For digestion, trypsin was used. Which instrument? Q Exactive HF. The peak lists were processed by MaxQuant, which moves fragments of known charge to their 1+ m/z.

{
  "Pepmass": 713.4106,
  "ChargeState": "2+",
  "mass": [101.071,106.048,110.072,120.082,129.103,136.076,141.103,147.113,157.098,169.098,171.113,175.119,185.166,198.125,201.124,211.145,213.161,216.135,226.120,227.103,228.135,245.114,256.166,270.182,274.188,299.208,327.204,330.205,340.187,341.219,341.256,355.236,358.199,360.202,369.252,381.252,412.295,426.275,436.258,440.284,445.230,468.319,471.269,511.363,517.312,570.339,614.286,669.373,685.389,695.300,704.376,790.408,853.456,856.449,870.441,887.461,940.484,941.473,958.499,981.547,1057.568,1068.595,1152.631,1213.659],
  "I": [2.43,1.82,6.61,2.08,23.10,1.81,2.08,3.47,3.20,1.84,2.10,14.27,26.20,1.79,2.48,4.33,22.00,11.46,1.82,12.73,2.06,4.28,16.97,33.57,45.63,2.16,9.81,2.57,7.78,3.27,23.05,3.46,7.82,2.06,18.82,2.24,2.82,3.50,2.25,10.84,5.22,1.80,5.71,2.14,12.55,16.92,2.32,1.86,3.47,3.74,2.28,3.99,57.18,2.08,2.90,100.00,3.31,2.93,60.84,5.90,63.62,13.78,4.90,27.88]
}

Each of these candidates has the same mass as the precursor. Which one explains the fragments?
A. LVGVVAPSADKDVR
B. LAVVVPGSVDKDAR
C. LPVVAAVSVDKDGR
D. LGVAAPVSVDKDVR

A, that is, LVGVVAPSADKDVR.

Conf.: 0.90
Interpreted peaks: 175.119 y1 | 274.188 y2 | 517.312 y4 | 790.408 y7 | 887.461 y8 | 958.499 y9 | 1057.568 y10 | 1213.659 y12 | 213.161 b2 | 270.182 b3 | 369.252 b4 | 468.319 b5 | 1152.631 b12 | 870.441 y8-NH3 | 940.484 y9-H2O | 941.473 y9-NH3 | 185.166 a2 | 341.256 a4 | 129.103 internal VG-CO | 141.103 internal AP-CO | 157.098 internal VG | 169.098 internal AP | 171.113 internal VA | 256.166 internal VGV | 327.204 internal GVVA | 355.236 internal VGVV